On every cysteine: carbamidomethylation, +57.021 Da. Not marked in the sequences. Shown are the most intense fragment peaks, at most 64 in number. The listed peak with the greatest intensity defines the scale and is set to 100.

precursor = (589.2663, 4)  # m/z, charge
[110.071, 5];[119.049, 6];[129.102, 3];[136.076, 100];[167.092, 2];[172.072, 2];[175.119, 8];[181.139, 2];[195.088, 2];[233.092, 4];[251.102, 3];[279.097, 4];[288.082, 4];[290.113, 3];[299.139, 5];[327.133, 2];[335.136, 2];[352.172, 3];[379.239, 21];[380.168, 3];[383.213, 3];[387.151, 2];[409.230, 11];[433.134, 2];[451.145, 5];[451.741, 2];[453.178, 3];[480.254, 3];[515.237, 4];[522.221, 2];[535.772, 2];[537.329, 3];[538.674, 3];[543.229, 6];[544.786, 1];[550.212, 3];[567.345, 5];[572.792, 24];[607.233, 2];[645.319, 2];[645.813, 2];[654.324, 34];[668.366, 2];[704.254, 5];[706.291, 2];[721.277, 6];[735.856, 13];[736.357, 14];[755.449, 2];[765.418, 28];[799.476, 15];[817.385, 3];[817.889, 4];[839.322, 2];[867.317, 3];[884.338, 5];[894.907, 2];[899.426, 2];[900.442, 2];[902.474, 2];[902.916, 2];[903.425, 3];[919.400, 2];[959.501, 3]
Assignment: YDGDVGNYYYGQGHPMKPHR
Confidence in the match: 99%
Other candidates: n/a
Mods: none
Mass error: +1.1 ppm
Protein: Histone deacetylase 1 (HDAC1, Q13547)
Location: 15-34
Protein's organism: Homo sapiens
Order not shown by the fragments: Y1-D2, G3-D4, G11-Q12, P18-H19
Assignments:
175.119  y_1
409.230  y_3
537.329  y_4
668.366  y_5
765.418  y_6
383.213  y_6++
902.474  y_7
451.741  y_7++
959.501  y_8
480.254  y_8++
572.792  y_10++
654.324  y_11++
735.856  y_12++
817.385  y_13++
902.916  y_15++
279.097  b_2
451.145  b_4
550.212  b_5
607.233  b_6
721.277  b_7
884.338  b_8
535.772  y_9-NH3++
645.813  y_11-NH3++
433.134  b_4-H2O
704.254  b_7-NH3
867.317  b_8-NH3
251.102  a_2
522.221  a_5
167.092  int. GH-CO
172.072  int. GN
195.088  int. GH
288.082  int. DGD
299.139  int. YY-CO
327.133  int. YY
335.136  int. GNY
380.168  int. GQGH
387.151  int. DGDV
110.071  imm. H
136.076  imm. Y
736.357  y_12++ M+1
817.889  y_13++ M+1
903.425  y_15++ M+1

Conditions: The sample comes from Homo sapiens. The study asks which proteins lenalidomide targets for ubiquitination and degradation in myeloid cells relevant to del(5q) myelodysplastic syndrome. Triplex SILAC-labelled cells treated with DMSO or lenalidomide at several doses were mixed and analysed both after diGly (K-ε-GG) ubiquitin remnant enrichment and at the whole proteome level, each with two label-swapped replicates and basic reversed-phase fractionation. Conditions of this sample: extract: whole proteome; method: triplex SILAC (light/medium/heavy), basic reversed-phase fractionation, Q Exactive; silac mix: light DMSO, medium lenalidomide 1 uM, heavy lenalidomide 10 uM; fraction: 02. Fragmentation | HCD.